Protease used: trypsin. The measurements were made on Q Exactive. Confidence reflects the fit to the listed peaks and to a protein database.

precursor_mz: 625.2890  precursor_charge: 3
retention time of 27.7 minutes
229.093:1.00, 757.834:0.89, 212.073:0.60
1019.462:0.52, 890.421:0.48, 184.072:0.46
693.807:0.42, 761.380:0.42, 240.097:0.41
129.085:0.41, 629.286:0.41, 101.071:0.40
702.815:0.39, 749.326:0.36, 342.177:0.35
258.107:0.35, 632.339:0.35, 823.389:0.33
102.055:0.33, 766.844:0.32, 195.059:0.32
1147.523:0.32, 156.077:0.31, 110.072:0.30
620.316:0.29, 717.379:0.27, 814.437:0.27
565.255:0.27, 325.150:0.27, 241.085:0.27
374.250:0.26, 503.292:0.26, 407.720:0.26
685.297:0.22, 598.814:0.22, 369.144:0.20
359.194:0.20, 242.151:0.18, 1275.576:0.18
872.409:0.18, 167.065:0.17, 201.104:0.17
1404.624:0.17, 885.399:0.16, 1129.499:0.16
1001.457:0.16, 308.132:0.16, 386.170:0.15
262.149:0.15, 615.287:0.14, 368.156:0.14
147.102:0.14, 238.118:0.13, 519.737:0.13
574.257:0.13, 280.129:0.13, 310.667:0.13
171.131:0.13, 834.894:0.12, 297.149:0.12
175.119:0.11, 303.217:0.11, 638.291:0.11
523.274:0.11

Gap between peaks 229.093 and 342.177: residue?
Gap 113.084: leucine or isoleucine (L/I), residue mass 113.084.

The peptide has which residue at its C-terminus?
Lysine, i.e. K.

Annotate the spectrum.
- 303.217: y2
- 374.250: y3
- 503.292: y4
- 632.339: y5
- 761.380: y6
- 890.421: y7
- 1019.462: y8
- 1147.523: y9
- 1275.576: y10
- 638.291: y10²⁺
- 1404.624: y11
- 702.815: y11²⁺
- 766.844: y12²⁺
- 823.389: y13²⁺
- 229.093: b2
- 342.177: b3
- 872.409: y7-H2O
- 1001.457: y8-H2O
- 565.255: y9-H2O²⁺
- 629.286: y10-H2O²⁺
- 693.807: y11-H2O²⁺
- 757.834: y12-H2O²⁺
- 325.150: b3-NH3
- 240.097: internal-QE-H2O
- 242.151: internal-LQ
- 258.107: internal-QE
- 368.156: internal-QEQ-H2O
- 386.170: internal-QEQ
- 101.071: imm. Q
- 102.055: imm. E

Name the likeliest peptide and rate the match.
NNLQEQQEEEEEARK
How sure: very high, 99%

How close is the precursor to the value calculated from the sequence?
Calc. m/z 625.2889, error +0.1 ppm.

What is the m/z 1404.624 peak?
The peak at m/z 1404.624 is assigned to y11, which represents the last 11 residues (EQQEEEEEARK), charge 1+.